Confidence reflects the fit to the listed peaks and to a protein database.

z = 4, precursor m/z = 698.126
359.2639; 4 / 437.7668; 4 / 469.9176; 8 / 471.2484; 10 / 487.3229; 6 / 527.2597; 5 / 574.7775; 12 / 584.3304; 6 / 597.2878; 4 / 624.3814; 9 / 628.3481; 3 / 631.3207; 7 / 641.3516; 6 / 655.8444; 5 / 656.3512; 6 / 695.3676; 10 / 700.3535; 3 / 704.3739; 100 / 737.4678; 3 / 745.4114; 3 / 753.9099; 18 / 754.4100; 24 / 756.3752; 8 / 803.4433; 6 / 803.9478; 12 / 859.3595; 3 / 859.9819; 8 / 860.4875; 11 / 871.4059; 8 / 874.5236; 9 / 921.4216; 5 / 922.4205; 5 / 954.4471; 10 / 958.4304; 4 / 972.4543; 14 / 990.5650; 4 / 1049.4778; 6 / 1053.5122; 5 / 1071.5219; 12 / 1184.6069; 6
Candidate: LLDEIGDDTVIVVPGTYDHIHQVLK
Assignment confidence: 99%
Theoretical neutral mass: 2788.4647 Da
Cleavages seen: 16 of 24
Residues whose order the peaks leave open: L1-E4, G15-D18, V23-K25
Labelled peaks: 359.2639 y3, 437.7668 y7++, 469.9176 y12+++, 471.2484 b4, 487.3229 y4, 584.3304 b5, 624.3814 y5, 641.3516 b6, 655.8444 y11++, 656.3512 y11++ iso1, 695.3676 y12-H2O++, 704.3739 y12++, 737.4678 y6, 753.9099 y13++, 754.4100 y13++ iso1, 756.3752 b7, 803.4433 y14++, 859.9819 y15++, 860.4875 y15++ iso1, 871.4059 b8, 874.5236 y7, 954.4471 b9-H2O, 972.4543 b9, 1053.5122 b10-H2O, 1071.5219 b10, 1184.6069 b11

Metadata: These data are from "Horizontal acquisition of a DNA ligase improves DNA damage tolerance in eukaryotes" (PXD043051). Sample origin: Adineta vaga. Experimental condition: material: whole animal soluble protein extract. The peptides come from proteins digested with trypsin. MS/MS acquired on timsTOF Pro.